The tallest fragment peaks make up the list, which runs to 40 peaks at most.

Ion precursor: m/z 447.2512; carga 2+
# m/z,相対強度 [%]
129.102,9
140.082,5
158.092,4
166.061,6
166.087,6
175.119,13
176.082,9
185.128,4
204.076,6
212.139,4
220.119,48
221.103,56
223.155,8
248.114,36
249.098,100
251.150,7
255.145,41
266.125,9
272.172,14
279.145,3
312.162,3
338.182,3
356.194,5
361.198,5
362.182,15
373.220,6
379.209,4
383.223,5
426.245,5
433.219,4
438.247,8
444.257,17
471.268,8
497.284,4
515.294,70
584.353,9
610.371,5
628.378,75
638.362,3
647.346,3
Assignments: y1-NH3 = 158.092 | y1 = 175.119 | int LA = 185.128 | int HL-CO = 223.155 | b2-H2O = 248.114 | b2-NH3 = 249.098 | int HL = 251.150 | y2-NH3 = 255.145 | b2 = 266.125 | y2 = 272.172 | y3-NH3 = 356.194 | b3-H2O = 361.198 | b3-NH3 = 362.182 | y3 = 373.220 | b3 = 379.209 | y7++ = 383.223 | y4-H2O = 426.245 | b4-NH3 = 433.219 | precursor-H2O++ = 438.247 | y4 = 444.257 | y5-H2O = 497.284 | y5 = 515.294 | y6-H2O = 610.371 | y6 = 628.378
What it could be:
- QHLAATPR, 99%
Elemental formula: C38H64N14O11; Monoisotopic mass: 892.4879 Da; Precursor error: -0.1 ppm; Share of listed intensity explained: 72%; Protein match: Protease complex-associated polypeptide (prcA, F7ITJ4); Protein positions: 524-531; Residues the ladder does not order: none

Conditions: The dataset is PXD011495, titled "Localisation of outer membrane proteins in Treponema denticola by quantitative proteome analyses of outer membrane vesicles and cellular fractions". Taxon: Treponema denticola ATCC 35405. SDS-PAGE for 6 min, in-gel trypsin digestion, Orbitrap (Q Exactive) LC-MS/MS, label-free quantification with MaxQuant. Conditions of this sample: strain: ATCC 35405. Cleaved with trypsin. The instrument was Q Exactive, and the fragmentation method was HCD.